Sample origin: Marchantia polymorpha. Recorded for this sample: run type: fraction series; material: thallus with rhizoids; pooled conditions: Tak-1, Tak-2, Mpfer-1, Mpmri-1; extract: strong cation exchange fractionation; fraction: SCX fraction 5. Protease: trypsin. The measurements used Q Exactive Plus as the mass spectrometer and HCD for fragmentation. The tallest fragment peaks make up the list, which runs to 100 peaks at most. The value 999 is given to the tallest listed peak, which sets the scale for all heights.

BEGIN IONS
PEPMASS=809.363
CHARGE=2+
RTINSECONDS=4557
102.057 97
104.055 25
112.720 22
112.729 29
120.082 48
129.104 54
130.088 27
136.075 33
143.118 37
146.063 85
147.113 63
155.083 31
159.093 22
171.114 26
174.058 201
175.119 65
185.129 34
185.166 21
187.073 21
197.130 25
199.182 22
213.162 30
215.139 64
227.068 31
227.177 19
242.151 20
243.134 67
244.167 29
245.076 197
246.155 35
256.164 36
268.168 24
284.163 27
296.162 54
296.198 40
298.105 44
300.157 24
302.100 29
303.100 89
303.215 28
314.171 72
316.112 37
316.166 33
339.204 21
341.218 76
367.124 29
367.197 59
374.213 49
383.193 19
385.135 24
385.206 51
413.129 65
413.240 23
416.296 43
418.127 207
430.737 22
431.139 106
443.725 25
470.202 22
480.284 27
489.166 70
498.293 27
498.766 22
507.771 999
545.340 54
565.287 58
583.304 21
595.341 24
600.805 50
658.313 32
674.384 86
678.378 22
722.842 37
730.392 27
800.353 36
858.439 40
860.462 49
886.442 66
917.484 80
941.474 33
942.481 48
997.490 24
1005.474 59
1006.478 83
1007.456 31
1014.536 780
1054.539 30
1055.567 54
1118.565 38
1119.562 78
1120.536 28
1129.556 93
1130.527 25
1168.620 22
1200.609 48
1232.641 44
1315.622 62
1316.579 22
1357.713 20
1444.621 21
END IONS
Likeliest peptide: (ac)-MEDADPGWEELRK, probability 99%
PTMs: acetylation on the N-terminus
Chemical formula: C69H104N18O25S
Bonds covered: 12 of 12
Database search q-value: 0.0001
Measured neutral mass: 1616.711 Da
Annotated peaks: y8(2+) = 507.771, y8 = 1014.536, b3 = 418.127, b1 = 174.058, int(ED) = 245.076, int(EDAD) = 431.139, y9 = 1129.556, b2 = 303.100, y5 = 674.384, a1 = 146.063, y7 = 917.484, b4 = 489.166, int(EL) = 243.134, int(EL-28) = 215.139, y1 = 147.113, y11 = 1315.622, y9(2+) = 565.287, y1-18 = 129.104, y4 = 545.340, y10(2+) = 600.805, y6 = 860.462, y10 = 1200.609, int(EDA-18) = 298.105, y3 = 416.296, int(EDA) = 316.112, y12(2+) = 722.842, parent-18(2+) = 800.353, y11(2+) = 658.313, int(ED-18) = 227.068, int(PG) = 155.083, int(DAD) = 302.100, y2 = 303.215, y1-17 = 130.088, Imm-M = 104.055, y8-18(2+) = 498.766, Imm-W = 159.093, y6(2+) = 430.737, int(PGWE) = 470.202, int(DA) = 187.073